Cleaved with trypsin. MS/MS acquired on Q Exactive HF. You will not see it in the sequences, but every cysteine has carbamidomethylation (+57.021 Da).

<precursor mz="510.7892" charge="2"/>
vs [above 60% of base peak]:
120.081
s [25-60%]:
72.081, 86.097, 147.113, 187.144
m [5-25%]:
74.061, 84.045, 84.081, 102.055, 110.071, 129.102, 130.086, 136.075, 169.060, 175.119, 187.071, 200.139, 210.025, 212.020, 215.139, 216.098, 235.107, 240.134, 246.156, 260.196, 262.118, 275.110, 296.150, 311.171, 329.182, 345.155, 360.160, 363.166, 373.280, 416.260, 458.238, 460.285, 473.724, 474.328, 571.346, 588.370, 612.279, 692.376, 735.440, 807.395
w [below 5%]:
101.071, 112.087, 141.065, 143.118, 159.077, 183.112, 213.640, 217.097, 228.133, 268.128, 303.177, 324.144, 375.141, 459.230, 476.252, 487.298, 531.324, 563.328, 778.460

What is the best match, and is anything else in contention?
EGVFNTIIK, 99%

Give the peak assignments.
147.113 (y1+) | 260.196 (y2+) | 373.280 (y3+) | 474.328 (y4+) | 588.370 (y5+) | 735.440 (y6+) | 187.071 (b2+) | 129.102 (y1-H2O+) | 130.086 (y1-NH3+) | 571.346 (y5-NH3+) | 169.060 (b2-H2O+) | 268.128 (b3-H2O+) | 102.055 (a1+) | 159.077 (a2+) | 187.144 (int. TI-CO) | 215.139 (int. TI) | 216.098 (int. NT) | 262.118 (int. FN) | 311.171 (int. NTI-H2O) | 329.182 (int. NTI) | 345.155 (int. FNT-H2O) | 363.166 (int. FNT) | 476.252 (int. FNTI) | 72.081 (imm V) | 74.061 (imm T) | 84.045 (imm E-H2O) | 84.081 (imm K-NH3) | 86.097 (imm L/I) | 120.081 (imm F)